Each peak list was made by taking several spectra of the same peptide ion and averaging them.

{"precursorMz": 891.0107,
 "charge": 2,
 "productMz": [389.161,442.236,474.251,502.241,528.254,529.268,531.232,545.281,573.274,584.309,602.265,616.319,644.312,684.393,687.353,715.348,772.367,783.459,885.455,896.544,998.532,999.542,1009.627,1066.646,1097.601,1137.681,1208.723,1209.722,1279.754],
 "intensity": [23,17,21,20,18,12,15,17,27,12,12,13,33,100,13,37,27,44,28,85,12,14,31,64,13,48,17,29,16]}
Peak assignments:
| m/z | ion |
|---|---|
| 684.393 | y6 |
| 783.459 | y7 +V |
| 896.544 | y8 +L |
| 1009.627 | y9 +I |
| 1066.646 | y10 +G |
| 1137.681 | y11 +A |
| 1208.723 | y12 +A |
| 1279.754 | y13 +A |
| 389.161 | b3 +WAM |
| 502.241 | b4 +L |
| 573.274 | b5 +A |
| 644.312 | b6 +A |
| 715.348 | b7 +A |
| 772.367 | b8 +G |
| 885.455 | b9 +I |
| 998.532 | b10 +L |
| 1097.601 | b11 +V |
| 474.251 | a4 |
| 545.281 | a5 |
| 616.319 | a6 |
| 687.353 | a7 |
| 999.542 | b10 13C |
Proposed peptides: {"WAMLAAAGILVPDLLAR": "99%"}
Elemental formula: C83H137N21O20S
Monoisotopic mass: 1780.0069 Da
Share of listed intensity explained: 86%
Backbone bonds with an ion: 9 of 16
Order not fixed by the main ion series: W1-M3, P12-R17

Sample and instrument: Material from Zea mays was analysed. Precursors were fragmented using CID.